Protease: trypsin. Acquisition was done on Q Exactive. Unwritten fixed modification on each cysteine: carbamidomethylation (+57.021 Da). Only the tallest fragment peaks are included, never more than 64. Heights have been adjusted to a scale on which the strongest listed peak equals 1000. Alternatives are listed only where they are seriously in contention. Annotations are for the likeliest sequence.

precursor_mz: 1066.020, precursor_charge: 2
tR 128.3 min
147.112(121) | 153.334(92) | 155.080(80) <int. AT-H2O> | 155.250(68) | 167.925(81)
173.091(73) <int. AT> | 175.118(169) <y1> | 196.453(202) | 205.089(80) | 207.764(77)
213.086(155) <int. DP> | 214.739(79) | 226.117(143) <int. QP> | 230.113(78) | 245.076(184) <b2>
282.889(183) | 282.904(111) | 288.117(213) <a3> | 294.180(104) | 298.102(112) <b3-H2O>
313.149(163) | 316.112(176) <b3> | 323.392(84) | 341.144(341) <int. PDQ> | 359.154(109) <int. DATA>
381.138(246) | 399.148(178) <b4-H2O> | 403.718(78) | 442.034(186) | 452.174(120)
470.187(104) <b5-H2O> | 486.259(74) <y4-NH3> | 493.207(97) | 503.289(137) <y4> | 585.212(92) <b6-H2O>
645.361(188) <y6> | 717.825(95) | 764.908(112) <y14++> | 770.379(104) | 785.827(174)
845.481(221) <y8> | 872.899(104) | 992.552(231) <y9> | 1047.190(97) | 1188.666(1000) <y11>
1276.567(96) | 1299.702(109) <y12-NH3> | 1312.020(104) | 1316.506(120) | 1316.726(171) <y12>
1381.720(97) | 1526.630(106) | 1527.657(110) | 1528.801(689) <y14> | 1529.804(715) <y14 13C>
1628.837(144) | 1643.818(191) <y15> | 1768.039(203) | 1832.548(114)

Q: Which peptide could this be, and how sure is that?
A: EDATADPDQPVFSLAAQVTR
Match confidence: high
Lower-ranked matches: nothing close

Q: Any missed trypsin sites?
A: Zero missed sites.

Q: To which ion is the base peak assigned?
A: Peak m/z 1188.666 -> y11: the last 11 residues (PVFSLAAQVTR), charge 1+.

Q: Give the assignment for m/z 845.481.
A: m/z 845.481, ion y8, the last 8 residues (SLAAQVTR), charge 1+.

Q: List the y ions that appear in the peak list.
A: y1, y4, y6, y8, y9, y11, y12, y14 and y15.